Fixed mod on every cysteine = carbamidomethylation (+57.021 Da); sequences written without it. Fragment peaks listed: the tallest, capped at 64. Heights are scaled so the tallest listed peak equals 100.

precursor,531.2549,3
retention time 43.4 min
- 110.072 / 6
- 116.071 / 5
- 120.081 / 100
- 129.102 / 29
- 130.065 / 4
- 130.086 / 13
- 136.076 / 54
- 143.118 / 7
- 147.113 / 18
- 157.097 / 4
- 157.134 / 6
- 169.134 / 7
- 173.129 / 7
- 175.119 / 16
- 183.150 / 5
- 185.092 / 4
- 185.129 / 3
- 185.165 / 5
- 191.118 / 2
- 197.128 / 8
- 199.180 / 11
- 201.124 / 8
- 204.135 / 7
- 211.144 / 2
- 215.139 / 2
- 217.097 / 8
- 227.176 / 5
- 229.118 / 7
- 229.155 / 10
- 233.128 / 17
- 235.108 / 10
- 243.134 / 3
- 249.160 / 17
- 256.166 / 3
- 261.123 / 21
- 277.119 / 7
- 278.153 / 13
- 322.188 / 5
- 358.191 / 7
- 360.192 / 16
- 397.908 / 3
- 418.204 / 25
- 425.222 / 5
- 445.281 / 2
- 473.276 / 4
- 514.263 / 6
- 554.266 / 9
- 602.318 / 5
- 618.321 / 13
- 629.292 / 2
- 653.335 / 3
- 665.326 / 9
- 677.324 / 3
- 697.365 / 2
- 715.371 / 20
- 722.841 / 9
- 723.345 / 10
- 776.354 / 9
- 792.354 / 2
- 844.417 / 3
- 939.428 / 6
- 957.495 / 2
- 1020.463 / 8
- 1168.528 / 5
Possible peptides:
- FDLRDEYVEFMK: 0.99
Modifications: none
Formula: C73H106N16O22S
Theoretical neutral mass: 1590.7388 Da
Backbone bonds with an ion: 8 of 11
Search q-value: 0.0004
Protein match: Phosphoglucosamine mutase (glmM, C7G9K4)
Location: 154-165
Species: Roseburia intestinalis
Neutral mass: 1590.743 Da
Stretches of unproven order: L3-E6
Annotated peaks: 120.081 imm(F); 129.102 y1-H2O+; 130.086 y1-NH3+; 136.076 imm(Y); 147.113 y1+; 201.124 internal DL-CO; 229.118 internal DL; 235.108 a2+; 261.123 y2-NH3+; 277.119 internal EF; 278.153 y2+; 425.222 y3+; 514.263 internal LRDE; 554.266 y4+; 629.292 b5-H2O+; 653.335 y5+; 665.326 y10++; 722.841 y11++; 723.345 y11++ M+1; 776.354 b6+; 939.428 b7+; 1020.463 b8-H2O+

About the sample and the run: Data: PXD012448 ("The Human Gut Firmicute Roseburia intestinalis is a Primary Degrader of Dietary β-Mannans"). The origin of the sample is Roseburia intestinalis L1-82. Conditions of this sample: strain: L1-82; genome: PRJNA30005; medium: YCFA with 0.5% acetylated galactoglucomannan; time: mid-exponential phase. The sample was digested using trypsin. MS/MS on Q Exactive, fragmentation by HCD.